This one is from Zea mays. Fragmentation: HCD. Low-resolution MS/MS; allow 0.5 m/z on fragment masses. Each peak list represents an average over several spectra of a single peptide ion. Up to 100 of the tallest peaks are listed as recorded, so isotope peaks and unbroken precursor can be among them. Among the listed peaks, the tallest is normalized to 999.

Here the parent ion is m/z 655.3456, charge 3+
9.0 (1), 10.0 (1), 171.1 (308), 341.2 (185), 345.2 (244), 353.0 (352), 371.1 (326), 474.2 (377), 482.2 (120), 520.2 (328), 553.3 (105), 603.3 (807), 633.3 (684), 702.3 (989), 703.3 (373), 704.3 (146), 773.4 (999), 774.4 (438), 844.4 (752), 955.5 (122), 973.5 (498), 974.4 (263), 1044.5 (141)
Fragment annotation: 345.2 = y3, 474.2 = y4, 520.2 = b4, 603.3 = y5, 633.3 = b5, 702.3 = y6, 703.3 = y6 isotope, 773.4 = y7, 774.4 = y7 isotope, 844.4 = y8, 955.5 = y9-18, 973.5 = y9, 974.4 = y9 isotope, 1044.5 = y10
Proposed sequence: YVEQLVTSAEAAVEEVVK
Certainty: very high
Mods: none | Elemental formula: C87H142N20O31 | Share of listed intensity explained: 82% | Bonds covered: 10 of 17